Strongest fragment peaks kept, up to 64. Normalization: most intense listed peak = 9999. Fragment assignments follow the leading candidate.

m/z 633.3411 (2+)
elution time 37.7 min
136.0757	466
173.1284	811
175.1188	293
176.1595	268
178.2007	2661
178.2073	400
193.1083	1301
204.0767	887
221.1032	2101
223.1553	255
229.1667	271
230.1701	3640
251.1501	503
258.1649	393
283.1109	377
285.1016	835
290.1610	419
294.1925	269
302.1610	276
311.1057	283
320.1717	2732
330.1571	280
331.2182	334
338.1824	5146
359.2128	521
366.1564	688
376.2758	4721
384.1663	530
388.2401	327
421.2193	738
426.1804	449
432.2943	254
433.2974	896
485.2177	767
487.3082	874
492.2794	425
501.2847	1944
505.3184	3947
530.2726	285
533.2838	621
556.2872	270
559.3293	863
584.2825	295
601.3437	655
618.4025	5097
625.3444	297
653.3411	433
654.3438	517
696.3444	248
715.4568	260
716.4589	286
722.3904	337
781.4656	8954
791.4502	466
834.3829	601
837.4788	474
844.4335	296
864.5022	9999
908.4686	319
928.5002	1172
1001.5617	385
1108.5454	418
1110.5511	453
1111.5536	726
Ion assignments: 136.0757: Imm-Y; 173.1284: a2; 223.1553: internal LH-CO; 230.1701: intact tag; 251.1501: internal LH; 283.1109: internal M[Oxidation]Y-CO; 285.1016: internal HM[Oxidation]; 311.1057: internal M[Oxidation]Y; 320.1717: b3-H2O; 338.1824: b3; 376.2758: y1; 421.2193: b4-CH4SO; 485.2177: b4; 487.3082: y2-H2O; 501.2847: y6-CH4SO²⁺; 505.3184: y2; 533.2838: y6²⁺; 584.2825: b5-CH4SO; 601.3437: parent-CH4SO²⁺; 618.4025: y3; 781.4656: y4; 864.5022: y5-CH4SO; 928.5002: y5; 1001.5617: y6-CH4SO
What it could be:
  SLHM[Oxidation]YLEK[TMT6plex], 0.99
Molecular formula: C54[13C]4H93N12[15N]O16S
Mass error: -0.9 ppm
From protein: Enoyl-CoA delta isomerase 1, mitochondrial (Eci1, P42125)
Stretches of unproven order: S1-L2

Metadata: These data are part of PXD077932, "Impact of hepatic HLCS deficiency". The sample under study is from Mus musculus. Sample conditions: run type: fraction series; material: liver; genotype: Hlcs floxed; time: 24 h fasted; tmt mix: eGFP-injected control and iCre-injected Hlcs liver knockout; fraction: 14. Protease used: trypsin. Tandem mass spectra were obtained on Orbitrap Fusion Lumos by means of HCD fragmentation.